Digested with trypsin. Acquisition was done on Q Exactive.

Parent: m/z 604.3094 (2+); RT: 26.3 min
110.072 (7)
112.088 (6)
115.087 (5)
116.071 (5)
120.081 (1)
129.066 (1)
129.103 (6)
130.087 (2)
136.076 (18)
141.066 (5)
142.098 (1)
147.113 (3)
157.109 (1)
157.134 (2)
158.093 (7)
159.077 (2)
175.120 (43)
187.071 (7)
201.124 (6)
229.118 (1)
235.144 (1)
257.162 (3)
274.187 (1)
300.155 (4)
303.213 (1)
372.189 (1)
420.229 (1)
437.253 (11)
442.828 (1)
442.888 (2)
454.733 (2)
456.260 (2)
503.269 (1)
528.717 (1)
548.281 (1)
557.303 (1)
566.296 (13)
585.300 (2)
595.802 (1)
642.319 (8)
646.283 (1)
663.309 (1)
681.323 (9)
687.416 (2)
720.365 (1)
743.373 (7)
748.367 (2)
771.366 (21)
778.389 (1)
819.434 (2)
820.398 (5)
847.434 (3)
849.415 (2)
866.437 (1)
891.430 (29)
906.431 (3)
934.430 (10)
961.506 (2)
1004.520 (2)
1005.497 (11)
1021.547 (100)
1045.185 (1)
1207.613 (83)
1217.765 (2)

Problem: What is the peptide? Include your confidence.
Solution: ADIARDEYVR, 99%

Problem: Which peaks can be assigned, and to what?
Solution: 175.120: y1 +R; 274.187: y2 +V; 437.253: y3 +Y; 566.296: y4 +E; 681.323: y5 +D; 454.733: y7++ +AR; 1021.547: y8 +I; 187.071: b2 +AD; 300.155: b3 +I; 642.319: b6 +ARD; 771.366: b7 +E; 934.430: b8 +Y; 157.109: y1-H2O; 158.093: y1-NH3; 257.162: y2-NH3; 420.229: y3-NH3; 548.281: y4-H2O; 663.309: y5-H2O; 820.398: y6-NH3; 891.430: y7-NH3; 1004.520: y8-NH3; 159.077: a2; 743.373: a7; 906.431: a8; 595.802: p-NH3++; 1207.613: p; 201.124: DI-CO internal; 229.118: DI internal; 456.260: DIAR internal; 112.088: R-NH3 immonium; 136.076: Y immonium